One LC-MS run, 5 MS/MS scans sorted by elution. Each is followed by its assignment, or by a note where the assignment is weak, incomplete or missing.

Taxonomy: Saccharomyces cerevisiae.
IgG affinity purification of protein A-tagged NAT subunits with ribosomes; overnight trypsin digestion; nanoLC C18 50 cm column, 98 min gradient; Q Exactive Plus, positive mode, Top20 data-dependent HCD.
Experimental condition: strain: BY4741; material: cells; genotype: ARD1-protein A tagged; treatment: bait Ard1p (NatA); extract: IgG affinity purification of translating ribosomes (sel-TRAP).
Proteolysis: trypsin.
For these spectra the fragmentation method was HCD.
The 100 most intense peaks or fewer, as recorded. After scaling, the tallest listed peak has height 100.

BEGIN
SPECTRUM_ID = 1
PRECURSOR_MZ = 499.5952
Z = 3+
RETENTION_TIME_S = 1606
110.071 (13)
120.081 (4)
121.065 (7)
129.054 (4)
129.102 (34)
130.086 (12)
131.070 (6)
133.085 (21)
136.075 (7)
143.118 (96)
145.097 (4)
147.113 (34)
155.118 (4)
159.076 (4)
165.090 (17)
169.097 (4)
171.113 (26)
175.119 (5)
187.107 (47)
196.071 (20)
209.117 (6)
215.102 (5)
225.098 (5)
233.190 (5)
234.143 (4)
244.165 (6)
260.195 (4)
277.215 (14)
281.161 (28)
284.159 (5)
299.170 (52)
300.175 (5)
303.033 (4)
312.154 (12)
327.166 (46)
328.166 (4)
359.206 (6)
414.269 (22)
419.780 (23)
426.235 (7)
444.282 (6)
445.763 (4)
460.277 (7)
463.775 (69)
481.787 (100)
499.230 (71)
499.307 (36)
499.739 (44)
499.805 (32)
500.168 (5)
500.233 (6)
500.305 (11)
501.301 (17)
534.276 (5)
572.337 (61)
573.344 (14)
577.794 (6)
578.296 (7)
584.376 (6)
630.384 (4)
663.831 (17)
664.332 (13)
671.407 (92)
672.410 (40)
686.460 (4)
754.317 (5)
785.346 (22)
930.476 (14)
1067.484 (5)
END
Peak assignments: 147.11 (y1 +K), 260.20 (y2 +I), 460.28 (y4 +EA), 630.38 (y6 +GI), 930.48 (y9 +NDA), 534.28 (y10 2+ +H), 577.79 (y11 2+ +S), 663.83 (y13 2+ +TA), 171.11 (b2 +GI), 129.10 (y1-H2O), 130.09 (y1-NH3), 143.12 (a2), 244.17 (a3), 110.07 (immonium H), 578.30 (y11 2+ 13C), 664.33 (y13 2+ 13C)
Sequence: GITASHNDAGIEAIK [near certain]
PTMs: none
Bond coverage: 8 of 14
Protein match: rRNA processing protein RCL1 (RCL1, Q08096)
Location: 120-134
Observed mass: 1495.764 Da

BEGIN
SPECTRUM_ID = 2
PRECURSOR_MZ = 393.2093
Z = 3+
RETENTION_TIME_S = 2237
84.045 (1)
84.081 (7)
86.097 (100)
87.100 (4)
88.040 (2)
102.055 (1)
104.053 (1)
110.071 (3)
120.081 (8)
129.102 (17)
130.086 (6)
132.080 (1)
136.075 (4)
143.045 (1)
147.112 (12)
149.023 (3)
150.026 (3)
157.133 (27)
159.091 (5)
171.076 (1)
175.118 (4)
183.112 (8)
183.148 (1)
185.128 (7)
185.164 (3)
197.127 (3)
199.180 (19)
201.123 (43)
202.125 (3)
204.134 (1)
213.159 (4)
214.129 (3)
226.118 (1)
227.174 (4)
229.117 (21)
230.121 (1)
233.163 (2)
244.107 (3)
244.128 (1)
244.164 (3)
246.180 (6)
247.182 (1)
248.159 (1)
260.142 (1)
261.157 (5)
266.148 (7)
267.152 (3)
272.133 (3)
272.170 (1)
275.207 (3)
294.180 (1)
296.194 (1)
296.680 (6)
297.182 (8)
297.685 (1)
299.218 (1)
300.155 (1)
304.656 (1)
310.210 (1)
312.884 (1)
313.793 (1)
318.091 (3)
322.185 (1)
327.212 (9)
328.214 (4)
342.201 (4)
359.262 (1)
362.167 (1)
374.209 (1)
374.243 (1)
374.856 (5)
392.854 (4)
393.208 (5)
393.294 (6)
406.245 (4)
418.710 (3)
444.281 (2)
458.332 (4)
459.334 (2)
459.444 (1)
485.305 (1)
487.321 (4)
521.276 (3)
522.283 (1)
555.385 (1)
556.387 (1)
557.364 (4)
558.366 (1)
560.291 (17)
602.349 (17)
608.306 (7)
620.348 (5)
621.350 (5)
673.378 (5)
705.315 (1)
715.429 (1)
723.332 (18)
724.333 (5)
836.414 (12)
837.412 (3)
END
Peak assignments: 147.11 (y1 +K), 275.21 (y2 +K), 406.25 (y3 +M), 521.28 (y4 +D), 608.31 (y5 +S), 304.66 (y5 2+), 723.33 (y6 +D), 362.17 (y6 2+), 836.41 (y7 +L), 418.71 (y7 2+), 229.12 (b2 +LD), 342.20 (b3 +L), 129.10 (y1-H2O), 130.09 (y1-NH3), 705.32 (y6-H2O), 201.12 (a2), 393.21 (prec 3+), 199.18 (internal-LL-CO), 227.17 (internal-LL), 260.14 (internal-MK), 318.09 (internal-DSD), 84.08 (immonium K-NH3), 86.10 (immonium L/I), 88.04 (immonium D), 104.05 (immonium M), 87.10 (immonium L/I 13C), 202.13 (a2 13C), 230.12 (b2 13C), 522.28 (y4 13C), 724.33 (y6 13C), 837.41 (y7 13C)
Sequence: LDLLDSDMKK [near certain]
PTMs: none
Bond coverage: 8 of 9
Protein match: Antiviral protein SKI8 (SKI8, Q02793)
Location: 112-121
Observed mass: 1176.606 Da

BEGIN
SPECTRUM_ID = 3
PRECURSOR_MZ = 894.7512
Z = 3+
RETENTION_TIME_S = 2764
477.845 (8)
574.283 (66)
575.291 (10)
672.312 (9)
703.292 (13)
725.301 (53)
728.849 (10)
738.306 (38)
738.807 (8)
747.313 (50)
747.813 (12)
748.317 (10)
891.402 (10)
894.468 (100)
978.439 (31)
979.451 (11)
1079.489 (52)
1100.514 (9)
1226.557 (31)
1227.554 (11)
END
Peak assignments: 574.28 (y5), 891.40 (y8 +STE), 978.44 (y9 +S), 1079.49 (y10 +T), 1226.56 (y11 +F), 1100.51 (b10), 672.31 (b12 2+ +EN), 728.85 (b13 2+ +L), 575.29 (y5 13C), 1227.55 (y11 13C)
Sequence: KQDIADQETAENLFTSSTEPSENK [very likely]
PTMs: none
Bond coverage: 7 of 23
Protein match: COPII coat assembly protein SEC16 (SEC16, P48415)
Location: 273-296
Observed mass: 2681.232 Da

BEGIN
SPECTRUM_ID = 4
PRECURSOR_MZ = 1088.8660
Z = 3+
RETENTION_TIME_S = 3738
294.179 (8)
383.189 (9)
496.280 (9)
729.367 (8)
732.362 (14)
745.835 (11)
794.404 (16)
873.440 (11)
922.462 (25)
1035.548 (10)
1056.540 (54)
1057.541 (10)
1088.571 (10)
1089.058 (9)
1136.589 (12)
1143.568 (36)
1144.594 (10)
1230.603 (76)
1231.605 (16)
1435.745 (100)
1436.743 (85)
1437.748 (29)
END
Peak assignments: 732.36 (y6), 1056.54 (y9 +PNL), 1143.57 (y10 +S), 1230.60 (y11 +S), 873.44 (b8), 1057.54 (y9 13C), 1231.61 (y11 13C)
Sequence: IPSANYNISNQQSGFVNSISSPNLSNLENR [toss-up]
Observed mass: 3263.576 Da

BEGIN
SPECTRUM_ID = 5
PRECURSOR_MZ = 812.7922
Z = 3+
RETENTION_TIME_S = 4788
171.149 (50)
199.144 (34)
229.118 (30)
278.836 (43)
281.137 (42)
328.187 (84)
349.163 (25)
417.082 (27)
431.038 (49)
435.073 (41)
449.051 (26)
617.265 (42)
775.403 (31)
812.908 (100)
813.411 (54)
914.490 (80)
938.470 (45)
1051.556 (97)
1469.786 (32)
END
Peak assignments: 914.49 (y8), 1469.79 (y13), 199.14 (b2 +VV), 328.19 (b3 +E), 171.15 (a2)
Sequence: VVEVLQSVIAELEIPAKLNDEK [toss-up]
Observed mass: 2435.355 Da